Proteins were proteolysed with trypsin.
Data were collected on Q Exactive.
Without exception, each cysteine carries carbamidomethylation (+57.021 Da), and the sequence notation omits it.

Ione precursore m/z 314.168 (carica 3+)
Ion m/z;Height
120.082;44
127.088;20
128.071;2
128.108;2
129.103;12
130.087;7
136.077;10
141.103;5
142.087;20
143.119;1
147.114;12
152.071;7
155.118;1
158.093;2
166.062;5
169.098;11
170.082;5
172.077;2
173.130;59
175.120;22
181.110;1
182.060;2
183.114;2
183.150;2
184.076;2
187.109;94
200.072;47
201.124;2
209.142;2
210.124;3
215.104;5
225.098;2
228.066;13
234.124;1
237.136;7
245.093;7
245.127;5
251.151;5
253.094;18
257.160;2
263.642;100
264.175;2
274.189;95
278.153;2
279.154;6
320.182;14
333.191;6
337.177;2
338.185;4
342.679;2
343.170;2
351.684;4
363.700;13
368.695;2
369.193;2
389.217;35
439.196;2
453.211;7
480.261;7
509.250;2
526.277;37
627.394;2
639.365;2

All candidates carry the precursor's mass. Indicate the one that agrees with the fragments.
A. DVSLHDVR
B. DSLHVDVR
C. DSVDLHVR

DVSLHDVR (A). Matched b and y fragment ions: 9 for A, 4 for B and 4 for C.

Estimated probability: 0.99
Fragment ions:
ion	m/z
y1-NH3	158.093
int(SL-CO)	173.130
y1	175.120
int(SL-H2O)	183.114
a2	187.109
int(SL)	201.124
b2	215.104
int(HD-CO)	225.098
int(LH)	251.151
int(HD)	253.094
y2-NH3	257.160
y4++	263.642
y2	274.189
y5++	320.182
int(SLH)	338.185
y6++	363.700
y3	389.217
int(SLHD)	453.211
y4-NH3	509.250
y4	526.277
y5	639.365